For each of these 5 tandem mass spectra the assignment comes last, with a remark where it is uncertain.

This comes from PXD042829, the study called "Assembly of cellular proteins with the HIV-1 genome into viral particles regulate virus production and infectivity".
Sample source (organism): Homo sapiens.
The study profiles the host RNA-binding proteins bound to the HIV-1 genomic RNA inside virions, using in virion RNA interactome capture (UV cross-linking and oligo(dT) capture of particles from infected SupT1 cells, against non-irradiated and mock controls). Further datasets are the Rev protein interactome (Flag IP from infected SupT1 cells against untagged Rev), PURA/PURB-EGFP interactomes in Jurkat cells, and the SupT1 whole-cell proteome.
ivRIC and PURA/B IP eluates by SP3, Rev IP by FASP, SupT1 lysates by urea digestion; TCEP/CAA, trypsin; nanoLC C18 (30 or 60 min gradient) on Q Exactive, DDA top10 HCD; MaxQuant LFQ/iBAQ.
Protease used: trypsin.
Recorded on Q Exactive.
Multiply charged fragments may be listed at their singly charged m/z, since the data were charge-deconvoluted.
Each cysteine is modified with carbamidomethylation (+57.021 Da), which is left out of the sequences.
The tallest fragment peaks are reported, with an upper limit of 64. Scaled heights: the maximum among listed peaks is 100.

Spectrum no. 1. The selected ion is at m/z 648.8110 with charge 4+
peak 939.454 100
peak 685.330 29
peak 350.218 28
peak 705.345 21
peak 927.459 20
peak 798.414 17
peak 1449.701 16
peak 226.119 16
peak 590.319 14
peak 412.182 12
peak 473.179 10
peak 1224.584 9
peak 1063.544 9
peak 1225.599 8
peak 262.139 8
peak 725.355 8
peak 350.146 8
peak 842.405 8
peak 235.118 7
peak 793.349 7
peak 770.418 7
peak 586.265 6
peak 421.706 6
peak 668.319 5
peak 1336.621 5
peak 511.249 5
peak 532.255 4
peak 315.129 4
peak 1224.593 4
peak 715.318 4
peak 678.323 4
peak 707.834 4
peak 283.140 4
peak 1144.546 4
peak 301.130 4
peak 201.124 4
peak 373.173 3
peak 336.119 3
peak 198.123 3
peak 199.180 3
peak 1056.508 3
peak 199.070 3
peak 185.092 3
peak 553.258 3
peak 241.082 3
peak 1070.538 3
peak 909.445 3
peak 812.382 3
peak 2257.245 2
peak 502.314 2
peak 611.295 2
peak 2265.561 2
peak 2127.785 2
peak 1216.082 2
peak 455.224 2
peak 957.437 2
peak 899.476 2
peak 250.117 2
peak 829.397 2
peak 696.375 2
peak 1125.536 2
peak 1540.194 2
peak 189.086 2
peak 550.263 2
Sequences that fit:
1. VLHYGDLEESPQGEVPHDSLQDK (99%)
Modified residues: none | Residues whose order the peaks leave open: V1-H3, Y4-D6, P11-Q12, G13-V15, S19-Q21, D22-K23
Fragment ions:
peak 939.454 100 [y8]
peak 685.330 29 [b6]
peak 350.218 28 [b3]
peak 705.345 21 [y6]
peak 927.459 20 [b8]
peak 798.414 17 [b7]
peak 1449.701 16 [y13]
peak 226.119 16 [int PQ]
peak 590.319 14 [y5]
peak 412.182 12 [int PQGE]
peak 473.179 10 [int HYGD]
peak 1224.584 9 [y11]
peak 1063.544 9 [n/a]
peak 1225.599 8 [n/a]
peak 262.139 8 [y2]
peak 725.355 8 [y13(2+)]
peak 350.146 8 [int PHD]
peak 842.405 8 [y7]
peak 235.118 7 [int PH]
peak 793.349 7 [n/a]
peak 770.418 7 [a7]
peak 586.265 6 [n/a]
peak 421.706 6 [y7(2+)]
peak 668.319 5 [b18(3+)]
peak 1336.621 5 [n/a]
peak 511.249 5 [y9-NH3(2+)]
peak 532.255 4 [n/a]
peak 315.129 4 [int QGE]
peak 1224.593 4 [n/a]
peak 715.318 4 [n/a]
peak 678.323 4 [int PHDSLQ]
peak 707.834 4 [n/a]
peak 283.140 4 [int PQG]
peak 1144.546 4 [n/a]
peak 301.130 4 [int HY]
peak 201.124 4 [int SL]
peak 373.173 3 [y3-NH3]
peak 336.119 3 [int YGD]
peak 198.123 3 [int PQ-CO]
peak 199.180 3 [n/a]
peak 1056.508 3 [b9]
peak 199.070 3 [n/a]
peak 185.092 3 [int SP]
peak 553.258 3 [n/a]
peak 241.082 3 [n/a]
peak 1070.538 3 [n/a]
peak 909.445 3 [b8-H2O]
peak 812.382 3 [n/a]
peak 2257.245 2 [n/a]
peak 502.314 2 [n/a]
peak 611.295 2 [n/a]
peak 2265.561 2 [n/a]
peak 2127.785 2 [n/a]
peak 1216.082 2 [n/a]
peak 455.224 2 [b8-H2O(2+)]
peak 957.437 2 [n/a]
peak 899.476 2 [n/a]
peak 250.117 2 [n/a]
peak 829.397 2 [n/a]
peak 696.375 2 [n/a]
peak 1125.536 2 [b10-H2O]
peak 1540.194 2 [n/a]
peak 189.086 2 [n/a]
peak 550.263 2 [int PHDSL]

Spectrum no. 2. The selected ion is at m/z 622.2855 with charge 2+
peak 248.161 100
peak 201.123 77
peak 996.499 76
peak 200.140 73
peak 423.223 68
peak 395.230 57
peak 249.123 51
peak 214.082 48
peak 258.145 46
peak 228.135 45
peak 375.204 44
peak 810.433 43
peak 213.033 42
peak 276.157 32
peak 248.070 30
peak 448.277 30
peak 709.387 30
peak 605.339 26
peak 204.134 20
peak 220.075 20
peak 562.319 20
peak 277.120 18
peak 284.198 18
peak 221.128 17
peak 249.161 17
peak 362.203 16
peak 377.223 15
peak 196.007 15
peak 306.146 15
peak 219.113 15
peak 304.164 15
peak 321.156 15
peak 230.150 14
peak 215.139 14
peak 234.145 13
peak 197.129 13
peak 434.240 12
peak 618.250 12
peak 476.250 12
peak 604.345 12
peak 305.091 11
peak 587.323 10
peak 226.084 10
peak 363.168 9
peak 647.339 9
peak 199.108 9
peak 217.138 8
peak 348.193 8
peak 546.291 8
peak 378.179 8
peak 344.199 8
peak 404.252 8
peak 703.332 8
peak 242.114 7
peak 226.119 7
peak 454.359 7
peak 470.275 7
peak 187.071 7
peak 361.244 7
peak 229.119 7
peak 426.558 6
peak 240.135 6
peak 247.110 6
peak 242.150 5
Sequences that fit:
1. SCGETFNSITK (99%)
Modified residues: only the fixed ones | Residues whose order the peaks leave open: S1-C2, T10-K11
Fragment ions:
peak 248.161 100 [y2]
peak 201.123 77 [n/a]
peak 996.499 76 [y9]
peak 200.140 73 [n/a]
peak 423.223 68 [n/a]
peak 395.230 57 [n/a]
peak 249.123 51 [n/a]
peak 214.082 48 [n/a]
peak 258.145 46 [n/a]
peak 228.135 45 [n/a]
peak 375.204 44 [n/a]
peak 810.433 43 [y7]
peak 213.033 42 [n/a]
peak 276.157 32 [n/a]
peak 248.070 30 [b2]
peak 448.277 30 [y4]
peak 709.387 30 [y6]
peak 605.339 26 [n/a]
peak 204.134 20 [n/a]
peak 220.075 20 [a2]
peak 562.319 20 [y5]
peak 277.120 18 [n/a]
peak 284.198 18 [n/a]
peak 221.128 17 [n/a]
peak 249.161 17 [n/a]
peak 362.203 16 [n/a]
peak 377.223 15 [n/a]
peak 196.007 15 [n/a]
peak 306.146 15 [n/a]
peak 219.113 15 [n/a]
peak 304.164 15 [n/a]
peak 321.156 15 [n/a]
peak 230.150 14 [y2-H2O]
peak 215.139 14 [n/a]
peak 234.145 13 [n/a]
peak 197.129 13 [n/a]
peak 434.240 12 [n/a]
peak 618.250 12 [n/a]
peak 476.250 12 [n/a]
peak 604.345 12 [n/a]
peak 305.091 11 [b3]
peak 587.323 10 [n/a]
peak 226.084 10 [n/a]
peak 363.168 9 [int TFN]
peak 647.339 9 [n/a]
peak 199.108 9 [n/a]
peak 217.138 8 [n/a]
peak 348.193 8 [n/a]
peak 546.291 8 [n/a]
peak 378.179 8 [n/a]
peak 344.199 8 [n/a]
peak 404.252 8 [n/a]
peak 703.332 8 [n/a]
peak 242.114 7 [n/a]
peak 226.119 7 [n/a]
peak 454.359 7 [n/a]
peak 470.275 7 [n/a]
peak 187.071 7 [n/a]
peak 361.244 7 [y3]
peak 229.119 7 [n/a]
peak 426.558 6 [n/a]
peak 240.135 6 [n/a]
peak 247.110 6 [n/a]
peak 242.150 5 [n/a]

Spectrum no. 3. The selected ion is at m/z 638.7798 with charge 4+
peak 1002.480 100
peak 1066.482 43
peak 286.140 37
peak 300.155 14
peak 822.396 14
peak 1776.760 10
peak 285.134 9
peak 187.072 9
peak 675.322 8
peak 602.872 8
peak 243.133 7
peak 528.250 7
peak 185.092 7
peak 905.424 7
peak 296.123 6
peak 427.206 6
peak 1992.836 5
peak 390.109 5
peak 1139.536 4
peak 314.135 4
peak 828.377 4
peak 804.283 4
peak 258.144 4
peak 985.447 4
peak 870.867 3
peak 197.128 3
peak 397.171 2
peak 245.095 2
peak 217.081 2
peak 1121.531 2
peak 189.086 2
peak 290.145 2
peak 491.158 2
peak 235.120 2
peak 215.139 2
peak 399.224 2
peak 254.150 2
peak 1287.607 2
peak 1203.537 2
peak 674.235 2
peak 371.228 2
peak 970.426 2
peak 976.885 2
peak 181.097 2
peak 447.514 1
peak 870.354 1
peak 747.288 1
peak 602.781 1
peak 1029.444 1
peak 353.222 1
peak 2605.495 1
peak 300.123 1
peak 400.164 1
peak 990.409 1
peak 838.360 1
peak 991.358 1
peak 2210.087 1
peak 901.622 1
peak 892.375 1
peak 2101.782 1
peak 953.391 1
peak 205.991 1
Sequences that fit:
1. VGELPSETCNDFHPM[Oxidation]FFTHDR (99%)
Modified residues: oxidation on M15 | Residues whose order the peaks leave open: V1-E3, P5-T8, C9-F12, P14-M15, D20-R21
Fragment ions:
peak 1002.480 100 [y8-CH4SO]
peak 1066.482 43 [y8]
peak 286.140 37 [b3]
peak 300.155 14 [int GEL]
peak 822.396 14 [y6]
peak 1776.760 10 [y14-CH4SO]
peak 285.134 9 [n/a]
peak 187.072 9 [n/a]
peak 675.322 8 [y5]
peak 602.872 8 [n/a]
peak 243.133 7 [n/a]
peak 528.250 7 [y4]
peak 185.092 7 [n/a]
peak 905.424 7 [y7-CH4SO]
peak 296.123 6 [int PSE-H2O]
peak 427.206 6 [y3]
peak 1992.836 5 [y16-CH4SO]
peak 390.109 5 [int CND]
peak 1139.536 4 [y9-CH4SO]
peak 314.135 4 [int PSE]
peak 828.377 4 [n/a]
peak 804.283 4 [n/a]
peak 258.144 4 [a3]
peak 985.447 4 [n/a]
peak 870.867 3 [n/a]
peak 197.128 3 [n/a]
peak 397.171 2 [n/a]
peak 245.095 2 [n/a]
peak 217.081 2 [n/a]
peak 1121.531 2 [n/a]
peak 189.086 2 [n/a]
peak 290.145 2 [y2]
peak 491.158 2 [int TCND]
peak 235.120 2 [n/a]
peak 215.139 2 [n/a]
peak 399.224 2 [b4]
peak 254.150 2 [n/a]
peak 1287.607 2 [n/a]
peak 1203.537 2 [y9]
peak 674.235 2 [n/a]
peak 371.228 2 [a4]
peak 970.426 2 [n/a]
peak 976.885 2 [y15-NH3(2+)]
peak 181.097 2 [n/a]
peak 447.514 1 [n/a]
peak 870.354 1 [y13(2+)]
peak 747.288 1 [n/a]
peak 602.781 1 [n/a]
peak 1029.444 1 [n/a]
peak 353.222 1 [n/a]
peak 2605.495 1 [n/a]
peak 300.123 1 [n/a]
peak 400.164 1 [int DFH]
peak 990.409 1 [n/a]
peak 838.360 1 [y13-CH4SO(2+)]
peak 991.358 1 [n/a]
peak 2210.087 1 [n/a]
peak 901.622 1 [n/a]
peak 892.375 1 [n/a]
peak 2101.782 1 [n/a]
peak 953.391 1 [n/a]
peak 205.991 1 [n/a]

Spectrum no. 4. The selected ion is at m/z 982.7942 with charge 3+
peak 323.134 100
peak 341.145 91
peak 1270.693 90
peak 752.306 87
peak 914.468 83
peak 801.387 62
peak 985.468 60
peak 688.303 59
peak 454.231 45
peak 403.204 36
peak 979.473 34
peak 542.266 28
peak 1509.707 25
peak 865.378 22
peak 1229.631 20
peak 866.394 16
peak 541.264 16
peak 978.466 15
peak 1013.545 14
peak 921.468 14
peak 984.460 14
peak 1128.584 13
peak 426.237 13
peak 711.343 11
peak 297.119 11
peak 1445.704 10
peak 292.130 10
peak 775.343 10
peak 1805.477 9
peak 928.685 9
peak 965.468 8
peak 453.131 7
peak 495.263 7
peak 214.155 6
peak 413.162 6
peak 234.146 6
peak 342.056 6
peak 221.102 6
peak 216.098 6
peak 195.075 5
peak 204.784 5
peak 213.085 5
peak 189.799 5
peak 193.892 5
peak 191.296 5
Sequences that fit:
1. NTLPDM[Oxidation]NTSEMEKIITQVFEM[Oxidation]DISK (80%)
2. NTLPDMNTSEM[Oxidation]EKIITQVFEM[Oxidation]DISK (10%)
3. something else (10%)
The site of the modification is ambiguous.
Fragment ions under the best match:
peak 323.134 100 [n/a]
peak 341.145 91 [n/a]
peak 1270.693 90 [n/a]
peak 752.306 87 [n/a]
peak 914.468 83 [y15(2+)]
peak 801.387 62 [n/a]
peak 985.468 60 [n/a]
peak 688.303 59 [b6]
peak 454.231 45 [n/a]
peak 403.204 36 [n/a]
peak 979.473 34 [n/a]
peak 542.266 28 [n/a]
peak 1509.707 25 [n/a]
peak 865.378 22 [n/a]
peak 1229.631 20 [n/a]
peak 866.394 16 [n/a]
peak 541.264 16 [b5]
peak 978.466 15 [n/a]
peak 1013.545 14 [n/a]
peak 921.468 14 [n/a]
peak 984.460 14 [n/a]
peak 1128.584 13 [n/a]
peak 426.237 13 [b4]
peak 711.343 11 [n/a]
peak 297.119 11 [n/a]
peak 1445.704 10 [n/a]
peak 292.130 10 [n/a]
peak 775.343 10 [n/a]
peak 1805.477 9 [n/a]
peak 928.685 9 [n/a]
peak 965.468 8 [n/a]
peak 453.131 7 [n/a]
peak 495.263 7 [n/a]
peak 214.155 6 [n/a]
peak 413.162 6 [n/a]
peak 234.146 6 [y2]
peak 342.056 6 [n/a]
peak 221.102 6 [n/a]
peak 216.098 6 [b2]
peak 195.075 5 [n/a]
peak 204.784 5 [n/a]
peak 213.085 5 [n/a]
peak 189.799 5 [n/a]
peak 193.892 5 [n/a]
peak 191.296 5 [n/a]

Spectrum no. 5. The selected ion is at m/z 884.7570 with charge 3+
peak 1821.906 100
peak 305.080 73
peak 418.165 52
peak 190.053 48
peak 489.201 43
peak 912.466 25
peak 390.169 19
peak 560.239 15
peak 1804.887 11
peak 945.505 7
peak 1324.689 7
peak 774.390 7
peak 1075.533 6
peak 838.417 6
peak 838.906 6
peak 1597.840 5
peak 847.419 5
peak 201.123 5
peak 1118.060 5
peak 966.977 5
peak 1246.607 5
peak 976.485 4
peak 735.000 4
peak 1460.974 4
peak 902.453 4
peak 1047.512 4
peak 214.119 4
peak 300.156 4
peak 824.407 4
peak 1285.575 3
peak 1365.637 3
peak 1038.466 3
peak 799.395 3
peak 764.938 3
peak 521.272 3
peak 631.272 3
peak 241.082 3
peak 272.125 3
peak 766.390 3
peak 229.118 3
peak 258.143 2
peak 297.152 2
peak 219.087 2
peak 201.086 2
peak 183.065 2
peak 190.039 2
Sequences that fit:
1. [Acetyl]-M[Oxidation]DLAAAAEPGAGSQHLEVRDEVAEK (90%)
Modified residues: acetylation on the N-terminus and oxidation on M1 | Residues whose order the peaks leave open: A7-E8, P9-Q14, H15-E17, V18-K25
Fragment ions:
peak 1821.906 100 [y17]
peak 305.080 73 [b2]
peak 418.165 52 [b3]
peak 190.053 48 [b1]
peak 489.201 43 [b4]
peak 912.466 25 [n/a]
peak 390.169 19 [a3]
peak 560.239 15 [b5]
peak 1804.887 11 [y17-NH3]
peak 945.505 7 [y8]
peak 1324.689 7 [y11]
peak 774.390 7 [n/a]
peak 1075.533 6 [n/a]
peak 838.417 6 [n/a]
peak 838.906 6 [n/a]
peak 1597.840 5 [n/a]
peak 847.419 5 [n/a]
peak 201.123 5 [int DL-CO]
peak 1118.060 5 [y22(2+)]
peak 966.977 5 [y18-H2O(2+)]
peak 1246.607 5 [n/a]
peak 976.485 4 [n/a]
peak 735.000 4 [n/a]
peak 1460.974 4 [n/a]
peak 902.453 4 [y17-H2O(2+)]
peak 1047.512 4 [n/a]
peak 214.119 4 [int AAA]
peak 300.156 4 [int DLA]
peak 824.407 4 [n/a]
peak 1285.575 3 [n/a]
peak 1365.637 3 [n/a]
peak 1038.466 3 [b11-H2O]
peak 799.395 3 [n/a]
peak 764.938 3 [n/a]
peak 521.272 3 [n/a]
peak 631.272 3 [b6]
peak 241.082 3 [b2-CH4SO]
peak 272.125 3 [int AAE]
peak 766.390 3 [n/a]
peak 229.118 3 [int DL]
peak 258.143 2 [y2-H2O]
peak 297.152 2 [n/a]
peak 219.087 2 [n/a]
peak 201.086 2 [int AE]
peak 183.065 2 [n/a]
peak 190.039 2 [n/a]